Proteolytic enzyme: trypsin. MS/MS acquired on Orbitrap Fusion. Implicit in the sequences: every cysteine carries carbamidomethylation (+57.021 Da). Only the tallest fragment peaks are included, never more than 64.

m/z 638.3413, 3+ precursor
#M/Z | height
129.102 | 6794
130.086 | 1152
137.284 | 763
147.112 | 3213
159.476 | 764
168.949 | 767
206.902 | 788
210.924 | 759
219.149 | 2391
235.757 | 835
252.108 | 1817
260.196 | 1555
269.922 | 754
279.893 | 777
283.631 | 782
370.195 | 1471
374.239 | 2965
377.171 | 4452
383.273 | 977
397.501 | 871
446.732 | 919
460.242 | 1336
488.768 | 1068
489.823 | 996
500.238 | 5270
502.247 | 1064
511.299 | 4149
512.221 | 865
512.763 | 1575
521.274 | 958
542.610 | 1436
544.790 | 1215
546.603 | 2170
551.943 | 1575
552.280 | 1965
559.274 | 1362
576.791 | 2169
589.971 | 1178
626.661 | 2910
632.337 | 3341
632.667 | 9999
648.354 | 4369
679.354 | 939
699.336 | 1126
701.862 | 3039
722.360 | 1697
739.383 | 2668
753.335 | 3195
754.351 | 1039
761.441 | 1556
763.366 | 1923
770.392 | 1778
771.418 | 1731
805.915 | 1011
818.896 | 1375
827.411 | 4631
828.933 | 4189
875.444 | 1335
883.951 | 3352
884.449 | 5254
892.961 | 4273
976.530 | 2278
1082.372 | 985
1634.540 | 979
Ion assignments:
632.667  prec-NH3+++
129.102  y1-H2O
884.449  y15-NH3++
827.411  b14++
648.354  y5
892.961  y15++
828.933  y14++
511.299  y4
883.951  b15++
632.337  prec-H2O+++
147.112  y1
701.862  b12++
374.239  y3
739.383  b6
976.530  y8
576.791  b10++
252.108  int(HN)
770.392  b13++
771.418  y13++
722.360  b6-NH3
512.763  b9++
761.441  y6
260.196  y2
370.195  b6++
818.896  b14-NH3++
460.242  b8-H2O++
875.444  b15-NH3++
130.086  y1-NH3
488.768  y8++
502.247  int(LHHN)
Proposed peptide: KQDRPNPTSQLHHNLK
Confidence: firm, 99%
Modifications: none; Molecular formula: C81H133N29O25; Calculated mass: 1912.0027 Da; Precursor error: -0.4 ppm; Intensity explained: 64%; Backbone bonds with an ion: 12 of 15; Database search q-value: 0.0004; Residues whose order the peaks leave open: R4-N6, P7-T8